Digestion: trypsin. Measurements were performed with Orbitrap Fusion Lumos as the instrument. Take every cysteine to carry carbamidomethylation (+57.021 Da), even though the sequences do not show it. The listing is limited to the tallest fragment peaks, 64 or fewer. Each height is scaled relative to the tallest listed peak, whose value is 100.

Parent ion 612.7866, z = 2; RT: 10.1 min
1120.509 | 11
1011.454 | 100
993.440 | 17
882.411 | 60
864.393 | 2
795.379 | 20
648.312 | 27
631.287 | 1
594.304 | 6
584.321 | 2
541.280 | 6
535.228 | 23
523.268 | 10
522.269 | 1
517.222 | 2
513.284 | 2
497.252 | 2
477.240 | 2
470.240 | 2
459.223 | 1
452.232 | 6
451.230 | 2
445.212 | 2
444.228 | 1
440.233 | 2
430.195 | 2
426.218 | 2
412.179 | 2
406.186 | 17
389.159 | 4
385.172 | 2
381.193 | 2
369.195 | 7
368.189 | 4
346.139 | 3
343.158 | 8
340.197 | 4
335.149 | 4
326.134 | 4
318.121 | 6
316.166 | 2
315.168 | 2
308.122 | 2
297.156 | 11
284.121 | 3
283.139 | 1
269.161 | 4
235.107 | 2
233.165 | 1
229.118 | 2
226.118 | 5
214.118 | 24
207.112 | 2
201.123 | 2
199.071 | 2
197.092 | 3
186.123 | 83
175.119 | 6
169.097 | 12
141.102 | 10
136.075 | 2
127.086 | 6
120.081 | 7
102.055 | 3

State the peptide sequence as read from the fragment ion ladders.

The precursor has m/z 612.7866 and charge 2+, which gives a neutral mass of 1223.559 Da.

The y ions, taken from the C-terminus, build up from water plus a proton (19.018):
y1 175.119: +156.101 = R
y2 335.149: +160.030 = C(+57.02)
y3 406.186: +71.037 = A
y4 535.228: +129.042 = E
y5 648.312: +113.084 = L/I
y6 795.379: +147.067 = F
y7 882.411: +87.032 = S
y8 1011.454: +129.043 = E
What remains between the final y ion and the whole peptide (MH+)? 213.11 = tentatively G + R, or N + V, order unknown

b series, reading in from the N-terminus, initial value a proton (1.007):
b2 214.118: +213.111 = tentatively G + R, or N + V, order unknown
b3 343.158: +129.040 = E
b4 430.195: +87.037 = S

Putting the steps together: [213.111 Da]ESFLEACR. This is not a full sequence. Leu and Ile weigh the same, so both are written L.

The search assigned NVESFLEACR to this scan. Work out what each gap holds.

213.111 = NV (calculated 213.111)
Total: 1223.560 Da calculated, 1223.559 Da from the precursor.

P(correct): 99%
Peak identities: {"y1": 175.119, "y2": 335.149, "y3": 406.186, "y4": 535.228, "y5": 648.312, "y6": 795.379, "y7": 882.411, "y8": 1011.454, "b2": 214.118, "b3": 343.158, "b4": 430.195, "y2-NH3": 318.121, "y3-NH3": 389.159, "y4-H2O": 517.222, "y5-NH3": 631.287, "y7-H2O": 864.393, "y8-H2O": 993.440, "b2-NH3": 197.092, "b3-NH3": 326.134, "b4-H2O": 412.179, "a2": 186.123, "a3": 315.168, "int VE-CO": 201.123, "int SF-CO": 207.112, "int VE": 229.118, "int SF": 235.107, "Imm-E": 102.055, "Imm-F": 120.081}